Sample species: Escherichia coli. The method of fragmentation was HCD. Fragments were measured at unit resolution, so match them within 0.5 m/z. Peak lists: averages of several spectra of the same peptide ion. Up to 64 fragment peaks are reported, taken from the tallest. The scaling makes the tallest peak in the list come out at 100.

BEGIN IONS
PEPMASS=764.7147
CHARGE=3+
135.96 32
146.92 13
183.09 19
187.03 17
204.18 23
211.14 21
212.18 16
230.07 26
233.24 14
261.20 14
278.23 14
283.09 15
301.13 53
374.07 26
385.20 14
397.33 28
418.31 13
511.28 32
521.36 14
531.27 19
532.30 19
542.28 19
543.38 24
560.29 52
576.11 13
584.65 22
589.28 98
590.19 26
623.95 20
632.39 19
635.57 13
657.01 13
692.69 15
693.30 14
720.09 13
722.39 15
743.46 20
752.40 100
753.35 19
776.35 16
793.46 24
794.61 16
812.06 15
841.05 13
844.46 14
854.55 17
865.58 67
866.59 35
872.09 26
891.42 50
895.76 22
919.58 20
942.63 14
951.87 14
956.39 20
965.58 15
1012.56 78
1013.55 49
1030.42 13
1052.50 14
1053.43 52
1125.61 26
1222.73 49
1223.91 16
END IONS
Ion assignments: y2 +GK (204.18) | y6 (532.30) | y7 +G (589.28) | y8 +Y (752.40) | y9 +L (865.58) | y10 +F (1012.56) | y11 +L (1125.61) | y12 +P (1222.73) | y18^2+ (891.42) | b2 +Q[Gln->pyro-Glu]V (211.14) | b5 +ADN (511.28) | b8 +PGG (722.39) | b9 +A (793.46) | b10 +Y (956.39) | b9-NH3 (776.35) | b11-H2O (1052.50) | b17-H2O^2+ (872.09) | a2 (183.09) | b4 or b9^2+ (397.33) | Imm-Y (135.96) | y7 iso1 (590.19) | y8 iso1 (753.35) | b9 iso1 (794.61) | y9 iso1 (866.59) | y10 iso1 (1013.55) | y12 iso1 (1223.91)
Putative peptide: Q[Gln->pyro-Glu]VADNPGGAYNPLFLYGGTGLGK [0.99]
PTMs: cyclisation to pyroglutamate on Q1; Theoretical neutral mass: 2291.1222 Da; Explained intensity: 56%; Bonds covered: 13 of 22; Protein match: Chromosomal replication initiator protein DnaA (dnaA, P03004); Residues: 156-178; Residues whose order the peaks leave open: Q1-V2, A3-N5, P6-G8, G18-L21, G22-K23